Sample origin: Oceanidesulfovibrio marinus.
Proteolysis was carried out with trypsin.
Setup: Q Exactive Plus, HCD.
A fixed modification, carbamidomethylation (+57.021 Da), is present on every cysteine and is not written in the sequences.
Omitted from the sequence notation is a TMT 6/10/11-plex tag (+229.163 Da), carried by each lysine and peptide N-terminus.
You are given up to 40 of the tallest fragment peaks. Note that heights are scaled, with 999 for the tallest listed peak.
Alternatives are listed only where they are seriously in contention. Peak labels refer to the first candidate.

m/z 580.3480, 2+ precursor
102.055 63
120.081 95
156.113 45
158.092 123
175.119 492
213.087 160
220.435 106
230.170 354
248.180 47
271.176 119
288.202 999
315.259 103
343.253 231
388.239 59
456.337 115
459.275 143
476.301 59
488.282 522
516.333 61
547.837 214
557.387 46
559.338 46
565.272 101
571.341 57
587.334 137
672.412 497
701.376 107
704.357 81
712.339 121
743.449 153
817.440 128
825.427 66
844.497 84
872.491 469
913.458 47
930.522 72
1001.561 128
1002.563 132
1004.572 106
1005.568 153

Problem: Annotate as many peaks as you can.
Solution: 175.119 -> y1 +R, 288.202 -> y2 +L, 488.282 -> y4 +AE, 704.357 -> y6 +TD, 817.440 -> y7 +L, 343.253 -> b1 +L, 456.337 -> b2 +L, 557.387 -> b3 +T, 672.412 -> b4 +D, 743.449 -> b5 +A, 872.491 -> b6 +E, 158.092 -> y1-NH3, 271.176 -> y2-NH3, 315.259 -> a1, 844.497 -> a6, 571.341 -> parent-H2O^2, 102.055 -> imm. E, 230.170 -> cleaved tag

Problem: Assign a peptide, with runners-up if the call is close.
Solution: LLTDAELR
Posterior probability: 0.99

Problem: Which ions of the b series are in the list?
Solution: b1, b2, b3, b4, b5 and b6.